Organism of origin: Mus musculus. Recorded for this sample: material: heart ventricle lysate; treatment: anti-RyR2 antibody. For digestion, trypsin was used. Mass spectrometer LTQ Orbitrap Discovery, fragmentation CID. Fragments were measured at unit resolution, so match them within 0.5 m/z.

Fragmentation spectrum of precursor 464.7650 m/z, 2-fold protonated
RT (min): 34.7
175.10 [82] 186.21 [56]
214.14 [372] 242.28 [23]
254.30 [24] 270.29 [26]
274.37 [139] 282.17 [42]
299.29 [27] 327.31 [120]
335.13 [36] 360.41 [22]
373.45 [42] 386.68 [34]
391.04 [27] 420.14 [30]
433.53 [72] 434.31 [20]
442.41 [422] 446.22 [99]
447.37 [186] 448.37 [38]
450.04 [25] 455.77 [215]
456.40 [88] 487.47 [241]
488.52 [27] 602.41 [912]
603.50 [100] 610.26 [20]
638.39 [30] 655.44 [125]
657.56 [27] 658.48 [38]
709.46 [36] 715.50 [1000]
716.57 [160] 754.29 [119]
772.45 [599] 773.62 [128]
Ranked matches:
- [Carbamidomethyl]-VGIDNVVR - 85%
- something unlisted - 15%
Modified residues: carbamidomethylation on the N-terminus
Molecular formula: C39H69N13O13
Mass error: +1.8 ppm
Observed mass: 927.515 Da
Order not fixed by the main ion series: none
Assignments: y6 at 715.50, y5 at 602.41, y7 at 772.45, b4 at 442.41, b2 at 214.14, y4 at 487.47, prec-H2O^2 at 455.77, y6 M+1 at 716.57, y2 at 274.37, y7 M+1 at 773.62, b6 at 655.44, b3 at 327.31, y5 M+1 at 603.50, y1 at 175.10, a2 at 186.21, y3 at 373.45, b6-NH3 at 638.39, y4 M+1 at 488.52, a3 at 299.29